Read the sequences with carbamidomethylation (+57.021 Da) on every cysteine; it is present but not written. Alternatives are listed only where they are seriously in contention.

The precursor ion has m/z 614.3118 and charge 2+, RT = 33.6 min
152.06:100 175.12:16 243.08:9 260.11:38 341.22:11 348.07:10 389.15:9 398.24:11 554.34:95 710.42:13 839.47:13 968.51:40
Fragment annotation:
175.12 y1
243.08 b2-NH3
260.11 b2
389.15 b3
554.34 y5
710.42 y7
839.47 y8
968.51 y9
Putative IDs:
  MQEEGVPPGKR, 99%
Modifications: none
Chemical formula: C51H86N16O17S
Share of listed intensity explained: 64%
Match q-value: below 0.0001
Protein match: Glutamate racemase (murI, Q5LS93)
Species: Ruegeria pomeroyi

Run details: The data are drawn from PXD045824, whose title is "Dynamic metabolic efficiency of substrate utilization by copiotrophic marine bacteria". Organisms in this study: Alteromonas macleodii and Ruegeria pomeroyi DSS-3. Experimental condition: strain: DSS-3; material: cells; medium: glucose + acetate. enzyme=trypsin. The measurements were made on Orbitrap Fusion.